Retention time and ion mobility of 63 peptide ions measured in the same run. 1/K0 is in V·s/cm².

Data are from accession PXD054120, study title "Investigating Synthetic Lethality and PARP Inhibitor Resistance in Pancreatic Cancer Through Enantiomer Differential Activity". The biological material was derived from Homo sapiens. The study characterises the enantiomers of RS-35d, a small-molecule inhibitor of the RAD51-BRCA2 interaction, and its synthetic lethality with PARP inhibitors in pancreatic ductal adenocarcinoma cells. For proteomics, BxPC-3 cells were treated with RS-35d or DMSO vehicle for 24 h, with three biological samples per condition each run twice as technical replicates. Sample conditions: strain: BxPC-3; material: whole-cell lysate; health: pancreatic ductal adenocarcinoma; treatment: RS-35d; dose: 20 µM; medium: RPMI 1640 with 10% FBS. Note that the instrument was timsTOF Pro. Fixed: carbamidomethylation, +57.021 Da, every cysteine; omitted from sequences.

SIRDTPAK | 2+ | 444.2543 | 10.1 min | 0.818
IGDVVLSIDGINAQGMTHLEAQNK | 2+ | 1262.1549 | 43.5 min | 1.404
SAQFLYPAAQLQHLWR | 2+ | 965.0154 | 46.0 min | 1.254
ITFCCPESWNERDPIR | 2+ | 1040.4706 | 35.1 min | 1.179
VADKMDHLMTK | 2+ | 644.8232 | 16.9 min | 0.960
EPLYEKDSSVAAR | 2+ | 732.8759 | 19.0 min | 1.021
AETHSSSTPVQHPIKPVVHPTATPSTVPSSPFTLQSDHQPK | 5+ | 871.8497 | 27.9 min | 1.155
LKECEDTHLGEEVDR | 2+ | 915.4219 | 18.7 min | 1.104
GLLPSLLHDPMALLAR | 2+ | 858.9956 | 53.4 min | 1.166
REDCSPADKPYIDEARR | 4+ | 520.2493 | 16.4 min | 0.811
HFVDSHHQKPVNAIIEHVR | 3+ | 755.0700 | 20.8 min | 0.932
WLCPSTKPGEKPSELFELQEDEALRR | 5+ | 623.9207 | 36.3 min | 0.941
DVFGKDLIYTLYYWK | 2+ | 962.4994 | 56.5 min | 1.189
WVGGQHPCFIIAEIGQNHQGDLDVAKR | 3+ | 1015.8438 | 36.7 min | 1.090
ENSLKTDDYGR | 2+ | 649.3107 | 14.7 min | 0.922
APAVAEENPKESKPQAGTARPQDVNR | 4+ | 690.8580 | 15.8 min | 0.960
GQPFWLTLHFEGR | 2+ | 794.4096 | 44.8 min | 1.091
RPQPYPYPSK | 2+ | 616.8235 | 16.1 min | 0.922
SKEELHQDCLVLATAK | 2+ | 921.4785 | 23.1 min | 1.133
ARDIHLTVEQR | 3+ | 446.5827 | 16.7 min | 0.777
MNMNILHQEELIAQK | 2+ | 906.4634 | 35.6 min | 1.194
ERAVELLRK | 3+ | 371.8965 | 15.7 min | 0.706
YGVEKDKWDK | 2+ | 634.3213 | 15.0 min | 0.921
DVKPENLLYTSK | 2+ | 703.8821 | 28.8 min | 0.978
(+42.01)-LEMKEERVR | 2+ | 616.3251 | 7.5 min | 0.922
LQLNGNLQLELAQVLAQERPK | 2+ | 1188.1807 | 49.6 min | 1.334
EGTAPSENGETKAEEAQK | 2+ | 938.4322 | 12.7 min | 1.075
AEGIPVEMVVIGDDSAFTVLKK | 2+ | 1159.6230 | 50.6 min | 1.340
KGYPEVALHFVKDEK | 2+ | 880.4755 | 26.2 min | 1.139
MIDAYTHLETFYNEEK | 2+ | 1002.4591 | 38.1 min | 1.189
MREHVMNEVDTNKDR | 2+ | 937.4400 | 13.8 min | 1.091
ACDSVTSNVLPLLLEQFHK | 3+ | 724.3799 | 51.9 min | 0.986
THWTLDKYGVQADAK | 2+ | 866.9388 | 25.3 min | 1.153
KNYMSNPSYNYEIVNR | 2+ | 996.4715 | 27.8 min | 1.151
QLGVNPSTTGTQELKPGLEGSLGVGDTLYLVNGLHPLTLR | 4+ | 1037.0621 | 51.8 min | 1.238
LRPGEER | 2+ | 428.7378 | 9.8 min | 0.807
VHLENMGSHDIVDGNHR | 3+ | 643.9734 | 19.7 min | 0.874
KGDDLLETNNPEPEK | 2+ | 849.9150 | 22.0 min | 1.053
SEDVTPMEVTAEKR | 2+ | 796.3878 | 22.4 min | 1.031
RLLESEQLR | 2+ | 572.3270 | 19.8 min | 0.919
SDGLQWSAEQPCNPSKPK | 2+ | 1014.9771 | 24.6 min | 1.168
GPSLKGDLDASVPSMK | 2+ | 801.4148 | 30.0 min | 1.055
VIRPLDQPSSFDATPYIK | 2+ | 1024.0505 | 36.3 min | 1.198
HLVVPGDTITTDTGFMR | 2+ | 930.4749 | 37.3 min | 1.137
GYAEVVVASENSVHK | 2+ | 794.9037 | 26.0 min | 1.115
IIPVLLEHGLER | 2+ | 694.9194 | 37.6 min | 1.025
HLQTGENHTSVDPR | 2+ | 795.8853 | 12.8 min | 1.025
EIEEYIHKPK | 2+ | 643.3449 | 18.7 min | 0.984
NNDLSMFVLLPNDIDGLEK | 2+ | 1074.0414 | 57.2 min | 1.223
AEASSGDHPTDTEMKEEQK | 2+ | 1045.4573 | 12.5 min | 1.149
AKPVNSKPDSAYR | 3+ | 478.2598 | 7.7 min | 0.810
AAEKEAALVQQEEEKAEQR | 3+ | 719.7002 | 23.3 min | 0.963
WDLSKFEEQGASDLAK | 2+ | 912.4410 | 39.2 min | 1.126
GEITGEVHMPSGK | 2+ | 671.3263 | 18.9 min | 0.975
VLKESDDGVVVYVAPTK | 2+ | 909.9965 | 29.3 min | 1.150
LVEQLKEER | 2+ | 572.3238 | 16.9 min | 0.928
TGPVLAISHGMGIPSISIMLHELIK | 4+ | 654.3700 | 56.4 min | 0.972
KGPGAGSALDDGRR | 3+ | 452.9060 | 11.4 min | 0.749
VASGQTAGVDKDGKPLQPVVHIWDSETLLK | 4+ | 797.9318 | 39.1 min | 1.076
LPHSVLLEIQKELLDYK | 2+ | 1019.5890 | 46.9 min | 1.294
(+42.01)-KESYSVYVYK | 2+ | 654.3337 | 23.8 min | 0.951
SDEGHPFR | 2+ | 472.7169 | 12.0 min | 0.797
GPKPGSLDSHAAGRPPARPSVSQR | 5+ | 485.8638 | 15.4 min | 0.851